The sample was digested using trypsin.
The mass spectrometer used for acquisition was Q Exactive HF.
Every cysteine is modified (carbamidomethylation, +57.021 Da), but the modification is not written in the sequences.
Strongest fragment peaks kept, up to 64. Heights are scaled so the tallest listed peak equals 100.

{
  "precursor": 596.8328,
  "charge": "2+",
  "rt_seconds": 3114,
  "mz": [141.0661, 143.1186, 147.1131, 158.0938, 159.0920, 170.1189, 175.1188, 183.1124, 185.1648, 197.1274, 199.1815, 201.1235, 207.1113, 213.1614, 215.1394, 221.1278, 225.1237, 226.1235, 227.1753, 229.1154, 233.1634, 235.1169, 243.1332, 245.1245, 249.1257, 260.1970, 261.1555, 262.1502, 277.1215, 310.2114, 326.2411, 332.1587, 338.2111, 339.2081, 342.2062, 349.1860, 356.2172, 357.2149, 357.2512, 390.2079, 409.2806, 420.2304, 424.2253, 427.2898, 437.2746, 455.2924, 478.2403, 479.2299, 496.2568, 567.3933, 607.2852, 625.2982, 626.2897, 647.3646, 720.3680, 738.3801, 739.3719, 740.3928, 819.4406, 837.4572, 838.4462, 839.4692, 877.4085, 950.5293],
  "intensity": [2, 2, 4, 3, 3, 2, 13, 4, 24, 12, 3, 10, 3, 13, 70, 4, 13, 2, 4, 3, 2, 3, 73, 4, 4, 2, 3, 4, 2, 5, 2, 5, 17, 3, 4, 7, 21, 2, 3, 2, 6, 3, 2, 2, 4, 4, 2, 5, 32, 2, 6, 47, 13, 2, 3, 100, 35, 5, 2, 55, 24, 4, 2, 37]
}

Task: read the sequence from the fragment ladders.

Precursor (2+) at m/z 596.8328: neutral mass 1191.651 Da.

We read the y series from the C-terminus, starting from water plus a proton (19.018):
y1 175.1188: +156.1010 = R
y2 262.1502: +87.0314 = S
y3 349.1860: +87.0358 = S
y4 496.2568: +147.0708 = F
y5 625.2982: +129.0414 = E
y6 738.3801: +113.0819 = L/I
y7 837.4572: +99.0771 = V
y8 950.5293: +113.0721 = L/I
Subtract the last y ion from the whole peptide (MH+): 242.13 = maybe E + L/I, or K + N; order not shown

b series, N-terminal end first, starting from the mass of a proton (1.007):
b2 243.1332: +242.1259 = maybe E + L/I, or K + N; order not shown
b3 356.2172: +113.0840 = L/I
b4 455.2924: +99.0752 = V

Putting the steps together: <242.1259>LVLEFSSR. This is not a full sequence. L is written for L/I.

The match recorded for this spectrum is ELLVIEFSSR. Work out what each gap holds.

242.1259: EL, 242.127 by calculation
Peptide mass: 1191.650 Da (calculated).

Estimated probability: 0.99
Explained peaks:
- 738.3801: y6
- 243.1332: b2
- 215.1394: a2
- 837.4572: y7
- 625.2982: y5
- 950.5293: y8
- 496.2568: y4
- 185.1648: LV-CO internal
- 356.2172: b3
- 338.2111: b3-H2O
- 175.1188: y1
- 213.1614: LV internal
- 225.1237: b2-H2O
- 349.1860: y3
- 607.2852: y5-H2O
- 332.1587: y3-NH3
- 479.2299: y4-NH3
- 437.2746: b4-H2O
- 455.2924: b4
- 245.1245: y2-NH3
- 262.1502: y2
- 227.1753: LL internal
- 342.2062: VIE internal
- 249.1257: EF-CO internal
- 158.0938: y1-NH3
- 199.1815: LL-CO internal
- 720.3680: y6-H2O
- 427.2898: a4
- 819.4406: y7-H2O
- 478.2403: y4-H2O
- 277.1215: EF internal